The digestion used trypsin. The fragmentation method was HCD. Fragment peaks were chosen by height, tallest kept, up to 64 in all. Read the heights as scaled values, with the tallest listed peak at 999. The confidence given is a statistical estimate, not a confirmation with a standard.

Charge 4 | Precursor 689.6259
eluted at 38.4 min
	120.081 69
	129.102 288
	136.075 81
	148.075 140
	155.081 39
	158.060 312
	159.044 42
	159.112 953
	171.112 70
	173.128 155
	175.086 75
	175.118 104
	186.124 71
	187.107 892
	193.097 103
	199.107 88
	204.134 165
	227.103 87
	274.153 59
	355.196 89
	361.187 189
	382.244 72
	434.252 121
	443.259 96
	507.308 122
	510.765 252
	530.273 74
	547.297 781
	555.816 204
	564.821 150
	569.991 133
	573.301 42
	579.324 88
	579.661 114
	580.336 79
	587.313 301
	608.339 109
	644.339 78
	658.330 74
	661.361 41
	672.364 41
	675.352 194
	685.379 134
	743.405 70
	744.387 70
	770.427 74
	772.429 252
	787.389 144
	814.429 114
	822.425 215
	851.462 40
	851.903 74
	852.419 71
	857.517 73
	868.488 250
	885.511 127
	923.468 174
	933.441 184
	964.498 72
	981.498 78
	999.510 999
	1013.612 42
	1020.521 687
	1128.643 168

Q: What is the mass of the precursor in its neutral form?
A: 2754.474 Da, where the mass equals 4 times (m/z − 1.00728).

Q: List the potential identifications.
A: SRTLEGKLKDPEKGPVPTFQPFQR (almost certain)

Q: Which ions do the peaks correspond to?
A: 120.081 imm F; 155.081 internal-GP; 171.112 internal-PT-CO; 175.118 y1; 186.124 internal-GK; 199.107 internal-PT; 227.103 internal-PE; 274.153 y4 2+; 355.196 internal-PEK; 382.244 internal-KGPV; 434.252 b8-H2O 2+; 443.259 b8 2+; 507.308 b9 2+; 510.765 y8 2+; 530.273 y4-NH3; 547.297 y4; 555.816 b10-H2O 2+; 564.821 b10 2+; 579.324 b16 3+; 579.661 b16 3+ M+1; 587.313 b5; 608.339 internal-PEKGPV; 644.339 b6; 658.330 y5-NH3; 675.352 y5; 770.427 b14 2+; 772.429 b7; 814.429 y14 2+; 822.425 y6; 857.517 a8; 868.488 b16 2+; 885.511 b8; 923.468 y7; 1013.612 b9; 1020.521 y8; 1128.643 b10

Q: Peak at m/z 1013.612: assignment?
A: Identity of m/z 1013.612: b9 - the first 9 residues (SRTLEGKLK), charge 1+.

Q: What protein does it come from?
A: Negative elongation factor E (NELFE, P18615), residues 89 to 112.

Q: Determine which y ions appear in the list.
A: y1, y4, y5, y6, y7, y8 and y14.

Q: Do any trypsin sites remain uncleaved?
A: Total missed: 4 (after R2, K7, K9 and K13).